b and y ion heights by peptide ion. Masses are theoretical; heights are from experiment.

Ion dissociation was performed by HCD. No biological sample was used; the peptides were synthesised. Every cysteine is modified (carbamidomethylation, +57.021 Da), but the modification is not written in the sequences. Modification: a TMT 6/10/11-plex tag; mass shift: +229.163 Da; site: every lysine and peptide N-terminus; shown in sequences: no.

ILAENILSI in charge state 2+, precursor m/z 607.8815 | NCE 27
1083.661 -- 2 "b8"
996.629 -- 33 "b7"
883.545 -- 82 "b6"
770.461 -- 100 "b5"
656.418 -- 10 "b4"
527.375 -- 7 "b3"
456.338 -- 3 "b2"
343.254 -- 1 "b1"
332.218 -- 9 "y3"
219.134 -- 45 "y2"
132.102 -- 5 "y1"

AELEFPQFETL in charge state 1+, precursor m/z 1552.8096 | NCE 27
1421.715 -- 11 "b10"
1320.667 -- 18 "b9"
1191.625 -- 15 "b8"
1044.556 -- 14 "b7"
916.498 -- 4 "b6"
881.440 -- 10 "y7"
819.445 -- 100 "b5"
734.372 -- 20 "y6"
672.377 -- 41 "b4"
543.334 -- 11 "b3"
430.250 -- 9 "b2"
301.207 -- 3 "b1"

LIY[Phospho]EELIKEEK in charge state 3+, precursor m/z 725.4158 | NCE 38
1475.872 -- 3 "y8"
1346.830 -- 2 "y7"
1217.787 -- 2 "y6"
1183.621 -- 10 "b7"
1104.703 -- 6 "y5"
1070.537 -- 18 "b6"
991.619 -- 18 "y4"
957.453 -- 29 "b5"
916.497 -- 37 "y10^2"
899.986 -- 14 "b10^2"
859.955 -- 25 "y9^2"
835.465 -- 23 "b9^2"
828.411 -- 18 "b4"
770.943 -- 22 "b8^2"
738.440 -- 16 "y8^2"
673.918 -- 22 "y7^2"
634.361 -- 43 "y3"
609.397 -- 44 "y6^2"
552.855 -- 41 "y5^2"
505.318 -- 39 "y2"
496.313 -- 50 "y4^2"
456.338 -- 45 "b2"
376.276 -- 51 "y1"
343.254 -- 100 "b1"

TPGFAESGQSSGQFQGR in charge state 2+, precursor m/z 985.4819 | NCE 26
1639.746 -- 92 "y16"
1610.765 -- 3 "b14"
1542.693 -- 3 "y15"
1485.672 -- 3 "y14"
1463.696 -- 4 "b13"
1338.603 -- 10 "y13"
1278.616 -- 4 "b11"
1267.566 -- 11 "y12"
1191.584 -- 4 "b10"
1138.524 -- 23 "y11"
1104.552 -- 8 "b9"
1051.492 -- 7 "y10"
994.470 -- 5 "y9"
919.472 -- 6 "b7"
866.411 -- 6 "y8"
832.440 -- 20 "b6"
820.377 -- 79 "y16^2"
779.379 -- 4 "y7"
703.398 -- 7 "b5"
692.347 -- 3 "y6"
632.361 -- 10 "b4"
507.267 -- 2 "y4"
485.292 -- 4 "b3"
360.199 -- 4 "y3"
331.218 -- 100 "b1"
232.140 -- 3 "y2"
175.119 -- 4 "y1"

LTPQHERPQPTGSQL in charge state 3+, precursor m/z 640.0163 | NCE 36
1249.628 -- 2 "y11"
1112.569 -- 2 "y10"
1091.616 -- 2 "b7"
983.527 -- 2 "y9"
935.515 -- 5 "b6"
893.974 -- 18 "b14^2"
829.944 -- 32 "b13^2"
806.472 -- 3 "b5"
786.428 -- 51 "b12^2"
757.917 -- 22 "b11^2"
707.394 -- 3 "b10^2"
669.413 -- 23 "b4"
658.867 -- 100 "b9^2"
602.314 -- 8 "y6"
594.838 -- 4 "b8^2"
546.312 -- 19 "b7^2"
468.261 -- 6 "b6^2"
444.302 -- 37 "b2"
403.740 -- 7 "b5^2"
347.193 -- 1 "y3"
343.254 -- 17 "b1"
260.160 -- 6 "y2"
132.102 -- 17 "y1"

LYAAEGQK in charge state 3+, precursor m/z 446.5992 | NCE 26
834.456 -- 2 "b6"
777.434 -- 8 "b5"
761.435 -- 5 "y5"
690.398 -- 59 "y4"
648.392 -- 26 "b4"
577.355 -- 45 "b3"
561.356 -- 100 "y3"
506.318 -- 64 "b2"
504.334 -- 25 "y2"
416.740 -- 1 "y6^2"
381.221 -- 4 "y5^2"
376.276 -- 55 "y1"
345.703 -- 2 "y4^2"
281.182 -- 2 "y3^2"
252.671 -- 8 "y2^2"

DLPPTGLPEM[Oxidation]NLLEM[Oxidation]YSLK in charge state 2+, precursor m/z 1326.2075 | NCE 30
1728.875 -- 14 "y12"
1636.882 -- 4 "b13"
1523.798 -- 3 "b12"
1154.113 -- 9 "y18^2"
1149.635 -- 6 "b9"
1128.617 -- 4 "y7"
1097.570 -- 100 "y17^2"
1049.044 -- 3 "y16^2"
1015.533 -- 8 "y6"
923.540 -- 76 "b7"
886.491 -- 9 "y5"
864.941 -- 4 "y12^2"
810.456 -- 15 "b6"
753.434 -- 10 "b5"
739.455 -- 10 "y4"
576.392 -- 14 "y3"
555.334 -- 22 "b3"
489.360 -- 8 "y2"
458.281 -- 100 "b2"
376.276 -- 37 "y1"
345.197 -- 47 "b1"

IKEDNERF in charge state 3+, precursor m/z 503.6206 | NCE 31
680.300 -- 13 "y5"
594.337 -- 96 "b6^2"
583.804 -- 22 "y7^2"
565.273 -- 53 "y4"
529.816 -- 43 "b5^2"
472.794 -- 100 "b4^2"
415.281 -- 20 "b3^2"
350.760 -- 9 "b2^2"
343.254 -- 7 "b1"
322.187 -- 29 "y2"
166.086 -- 14 "y1"

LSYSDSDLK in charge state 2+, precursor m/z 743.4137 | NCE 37
1143.573 -- 35 "y8"
1110.552 -- 10 "b8"
1056.541 -- 13 "y7"
997.468 -- 70 "b7"
893.478 -- 23 "y6"
882.441 -- 7 "b6"
806.446 -- 12 "y5"
795.409 -- 49 "b5"
691.419 -- 45 "y4"
680.382 -- 10 "b4"
604.387 -- 8 "y3"
593.350 -- 17 "b3"
489.360 -- 100 "y2"
430.286 -- 38 "b2"
376.276 -- 45 "y1"
343.254 -- 54 "b1"